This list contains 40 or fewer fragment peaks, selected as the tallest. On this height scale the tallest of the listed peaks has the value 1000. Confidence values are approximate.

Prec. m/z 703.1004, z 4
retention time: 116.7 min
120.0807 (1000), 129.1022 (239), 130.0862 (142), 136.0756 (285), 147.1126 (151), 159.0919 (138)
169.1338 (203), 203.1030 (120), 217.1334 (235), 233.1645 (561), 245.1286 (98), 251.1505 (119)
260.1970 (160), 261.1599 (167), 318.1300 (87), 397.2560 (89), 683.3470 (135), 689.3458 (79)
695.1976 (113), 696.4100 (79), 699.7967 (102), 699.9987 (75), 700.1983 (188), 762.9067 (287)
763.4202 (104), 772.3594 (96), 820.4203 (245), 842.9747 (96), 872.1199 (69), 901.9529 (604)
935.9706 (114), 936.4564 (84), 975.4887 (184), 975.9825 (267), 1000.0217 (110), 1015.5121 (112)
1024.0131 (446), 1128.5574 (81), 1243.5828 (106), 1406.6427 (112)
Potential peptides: {"FITTDANPFYDSFIRWQFYHLK": "fairly high"}
PTMs: none
Precursor error: +0.9 ppm
Matched intensity: 73%
Bonds covered: 9 of 21
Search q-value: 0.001
Protein: leucine--tRNA ligase (LOC113508534, A0A7E5X4Q3)
Position in protein: 202-223
Protein's organism: Trichoplusia ni
Residues the ladder does not order: F1-I2, T3-N7, S12-Y19
Peaks accounted for:
147.11	y1
260.20	y2
397.26	y3
762.91	y11 2+
820.42	y12 2+
901.95	y13 2+
975.49	y14 2+
1024.01	y15 2+
261.16	b2
129.10	y1-H2O
130.09	y1-NH3
233.16	a2
203.10	int(TT)
217.13	int(PF-CO)
245.13	int(PF)
251.15	int(HL)
318.13	int(TTD)
120.08	Imm-F
136.08	Imm-Y
159.09	Imm-W
975.98	y14 2+ M+1

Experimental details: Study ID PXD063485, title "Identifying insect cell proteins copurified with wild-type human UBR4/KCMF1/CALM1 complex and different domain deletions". Biological source: Trichoplusia ni. Cleavage enzyme: trypsin. These are HCD spectra acquired on Orbitrap Exploris 480.